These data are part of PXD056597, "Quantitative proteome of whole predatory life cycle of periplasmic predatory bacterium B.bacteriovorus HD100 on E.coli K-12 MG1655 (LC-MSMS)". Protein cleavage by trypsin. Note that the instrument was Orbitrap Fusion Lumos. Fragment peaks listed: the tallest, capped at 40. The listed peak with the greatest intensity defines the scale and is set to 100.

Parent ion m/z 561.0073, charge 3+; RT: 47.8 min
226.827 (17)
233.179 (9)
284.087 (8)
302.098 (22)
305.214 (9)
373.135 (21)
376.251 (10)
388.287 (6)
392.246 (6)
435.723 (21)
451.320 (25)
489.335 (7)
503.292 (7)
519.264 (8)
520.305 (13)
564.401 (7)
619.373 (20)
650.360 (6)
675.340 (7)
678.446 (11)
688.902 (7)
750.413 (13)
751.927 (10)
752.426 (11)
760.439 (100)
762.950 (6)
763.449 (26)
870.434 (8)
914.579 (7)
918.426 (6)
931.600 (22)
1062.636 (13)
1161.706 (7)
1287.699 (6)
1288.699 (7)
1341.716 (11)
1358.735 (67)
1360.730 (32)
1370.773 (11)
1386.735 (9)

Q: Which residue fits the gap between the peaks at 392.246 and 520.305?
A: The gap comes to 128.059. The residue that fits is glutamine (Q), residue mass 128.059.

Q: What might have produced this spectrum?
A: (+304.21)-SQVMPINK(+304.21)R
Reliability: very high, 99%

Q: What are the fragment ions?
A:
931.600  y5
1062.636  y6
1161.706  y7
392.246  b1
520.305  b2
619.373  b3
750.413  b4
914.579  y5-NH3
305.214  whole tag

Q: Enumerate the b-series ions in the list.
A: b1, b2, b3 and b4.